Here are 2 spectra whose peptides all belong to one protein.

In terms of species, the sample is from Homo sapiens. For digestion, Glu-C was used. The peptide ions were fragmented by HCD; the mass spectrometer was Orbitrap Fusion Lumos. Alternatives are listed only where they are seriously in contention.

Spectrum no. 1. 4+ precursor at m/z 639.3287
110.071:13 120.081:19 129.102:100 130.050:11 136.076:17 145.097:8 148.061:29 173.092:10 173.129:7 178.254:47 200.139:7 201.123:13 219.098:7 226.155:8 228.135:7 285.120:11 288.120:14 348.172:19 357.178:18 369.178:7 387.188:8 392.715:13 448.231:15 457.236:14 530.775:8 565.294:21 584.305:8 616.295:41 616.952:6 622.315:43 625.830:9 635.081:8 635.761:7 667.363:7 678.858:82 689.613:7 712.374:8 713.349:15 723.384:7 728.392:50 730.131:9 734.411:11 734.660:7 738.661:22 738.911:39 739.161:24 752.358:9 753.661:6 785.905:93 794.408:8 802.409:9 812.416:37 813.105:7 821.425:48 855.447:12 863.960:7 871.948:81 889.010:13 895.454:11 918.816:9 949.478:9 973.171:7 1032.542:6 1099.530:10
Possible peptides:
  AGTKEEPVTADVINPMALRQREE (near certain)
Assigned peaks:
mz,ion
130.05,y(1)-H2O
145.10,internal TA-CO
148.06,y(1)
173.09,internal TA
173.13,internal VT-CO
200.14,internal IN-CO
201.12,internal VT
228.14,internal IN
288.12,internal TAD
348.17,b(7)-H2O^2
357.18,b(7)^2
369.18,internal KEE-H2O
387.19,internal KEE
448.23,b(9)-H2O^2
457.24,b(9)^2
565.29,y(9)^2
616.30,b(6)
622.32,y(10)^2
678.86,y(11)^2
713.35,b(7)
728.39,y(12)^2
785.91,y(13)^2
794.41,b(8)-H2O
812.42,b(8)
821.43,y(14)^2
871.95,y(15)^2
895.45,b(9)-H2O
1099.53,b(11)

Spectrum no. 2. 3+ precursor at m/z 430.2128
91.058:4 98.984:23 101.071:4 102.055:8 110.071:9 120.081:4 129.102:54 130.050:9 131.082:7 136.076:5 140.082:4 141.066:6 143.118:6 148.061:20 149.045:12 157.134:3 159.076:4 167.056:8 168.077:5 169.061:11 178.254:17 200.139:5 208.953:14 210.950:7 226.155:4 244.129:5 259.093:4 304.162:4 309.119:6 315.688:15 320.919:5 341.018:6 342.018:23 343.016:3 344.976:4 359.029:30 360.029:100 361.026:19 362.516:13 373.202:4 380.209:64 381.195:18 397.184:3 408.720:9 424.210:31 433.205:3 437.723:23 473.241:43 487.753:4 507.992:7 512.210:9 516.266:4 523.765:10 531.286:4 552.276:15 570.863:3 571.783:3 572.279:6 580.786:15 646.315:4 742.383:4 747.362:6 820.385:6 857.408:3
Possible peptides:
  QGGTADGLRERE (near certain)
Assigned peaks:
mz,ion
101.07,a(1)
102.06,Imm-E
130.05,y(1)-H2O
148.06,y(1)
168.08,b(2)-H2O
169.06,b(2)-NH3
304.16,y(2)
380.21,y(6)^2
397.18,b(5)-H2O
424.21,prec-H2O^3
433.21,y(3)
437.72,y(7)^2
473.24,y(8)^2
512.21,b(6)-H2O
523.77,y(9)^2
552.28,y(10)^2
571.78,y(11)-H2O^2
572.28,y(4)-NH3
580.79,y(11)^2
742.38,y(6)-NH3
857.41,y(7)-NH3

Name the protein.
U4/U6.U5 tri-snRNP-associated protein 1 (SART1, O43290).

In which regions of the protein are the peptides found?
AGTKEEPVTADVINPMALRQREE (144-166), QGGTADGLRERE (353-364).

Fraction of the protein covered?
35 of 800 residues; coverage 4%.